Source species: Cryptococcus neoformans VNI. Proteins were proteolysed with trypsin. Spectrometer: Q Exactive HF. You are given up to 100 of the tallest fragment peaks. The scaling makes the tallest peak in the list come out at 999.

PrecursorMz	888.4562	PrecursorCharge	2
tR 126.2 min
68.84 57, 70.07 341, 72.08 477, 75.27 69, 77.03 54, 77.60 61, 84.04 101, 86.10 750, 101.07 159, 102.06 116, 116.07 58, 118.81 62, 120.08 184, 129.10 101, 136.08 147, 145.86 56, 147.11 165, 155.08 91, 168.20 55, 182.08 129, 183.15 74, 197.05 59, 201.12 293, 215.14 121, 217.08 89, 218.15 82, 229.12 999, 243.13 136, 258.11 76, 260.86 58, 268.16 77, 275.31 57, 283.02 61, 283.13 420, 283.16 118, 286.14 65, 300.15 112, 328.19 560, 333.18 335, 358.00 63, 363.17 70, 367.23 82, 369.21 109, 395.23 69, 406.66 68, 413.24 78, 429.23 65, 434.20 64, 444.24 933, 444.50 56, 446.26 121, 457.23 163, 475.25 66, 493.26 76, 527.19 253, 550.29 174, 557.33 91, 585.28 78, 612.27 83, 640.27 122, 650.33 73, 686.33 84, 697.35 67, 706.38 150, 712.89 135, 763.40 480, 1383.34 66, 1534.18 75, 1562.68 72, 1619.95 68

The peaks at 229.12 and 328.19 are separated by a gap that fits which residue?
gap=99.07; residue=valine (V); residue mass=99.07

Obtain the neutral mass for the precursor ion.
The calculation (m/z − 1.00728) × 2 returns 1774.898 Da.

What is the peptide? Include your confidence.
DLVEGATDVLGPYLGEK (confident)

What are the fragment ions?
y1 +K at 147.11, y3 +GE at 333.18, y4 +L at 446.26, y6 +PY at 706.38, y7 +G at 763.40, b2 +DL at 229.12, b3 +V at 328.19, b4 +E at 457.23, b6 +GA at 585.28, b7 +T at 686.33, y1-H2O at 129.10, y4-NH3 at 429.23, a2 at 201.12, internal-GP at 155.08, internal-TD at 217.08, internal-EGA at 258.11, internal-LGP at 268.16, internal-VEG at 286.14, internal-LGE at 300.15, internal-VLGP at 367.23, Imm-P at 70.07, Imm-V at 72.08, Imm-E-H2O at 84.04, Imm-L/I at 86.10, Imm-E at 102.06, Imm-Y at 136.08

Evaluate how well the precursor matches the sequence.
The error is -0.6 ppm, given a calculated m/z of 888.4567.

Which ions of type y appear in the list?
y1, y3, y4, y6 and y7.